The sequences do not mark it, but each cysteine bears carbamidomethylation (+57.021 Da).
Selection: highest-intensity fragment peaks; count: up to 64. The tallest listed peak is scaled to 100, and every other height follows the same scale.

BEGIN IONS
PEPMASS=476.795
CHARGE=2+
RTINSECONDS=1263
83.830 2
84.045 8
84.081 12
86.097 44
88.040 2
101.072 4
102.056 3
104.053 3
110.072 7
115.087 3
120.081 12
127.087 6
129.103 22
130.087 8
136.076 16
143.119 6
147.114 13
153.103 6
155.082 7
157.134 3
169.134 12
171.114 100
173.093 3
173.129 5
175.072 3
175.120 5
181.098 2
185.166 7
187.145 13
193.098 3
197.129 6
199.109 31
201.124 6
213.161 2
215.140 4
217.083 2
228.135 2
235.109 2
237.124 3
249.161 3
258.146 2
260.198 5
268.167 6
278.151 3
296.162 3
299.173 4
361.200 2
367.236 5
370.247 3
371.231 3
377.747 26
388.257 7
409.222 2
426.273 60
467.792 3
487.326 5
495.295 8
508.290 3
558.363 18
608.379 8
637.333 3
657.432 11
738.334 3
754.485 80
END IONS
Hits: {"TPPVAVQLK": "99%"}
Formula: C44H77N11O12
Calculated mass: 951.5753 Da
Explained intensity: 77%
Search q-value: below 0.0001
Stretches of unproven order: none
Fragment annotation: 84.045 -> Imm-Q-NH3; 84.081 -> Imm-K-NH3; 86.097 -> Imm-L/I; 101.072 -> Imm-Q; 129.103 -> y1-H2O; 130.087 -> y1-NH3; 147.114 -> y1; 169.134 -> internal PV-CO; 171.114 -> a2; 181.098 -> b2-H2O; 197.129 -> internal PV; 199.109 -> b2; 228.135 -> internal VQ; 260.198 -> y2; 268.167 -> a3; 278.151 -> b3-H2O; 296.162 -> b3; 299.173 -> internal AVQ; 367.236 -> internal PVAV; 370.247 -> y3-H2O; 371.231 -> y3-NH3; 377.747 -> y7^2+; 388.257 -> y3; 426.273 -> y8^2+; 467.792 -> parent-H2O^2+; 487.326 -> y4; 495.295 -> internal PVAVQ; 558.363 -> y5; 608.379 -> internal PVAVQL; 657.432 -> y6; 754.485 -> y7

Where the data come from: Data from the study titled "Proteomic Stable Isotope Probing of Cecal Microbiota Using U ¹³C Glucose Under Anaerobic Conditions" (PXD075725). Sample details: organism: mouse cecal microbiota; treatment: 100% U-13C glucose labelling; medium: deoxygenated M9 medium with 0.3 g/L sodium thioglycolate; setting: anaerobic incubation. The digest was prepared with trypsin. How were the spectra acquired? On Orbitrap Fusion Lumos, using HCD.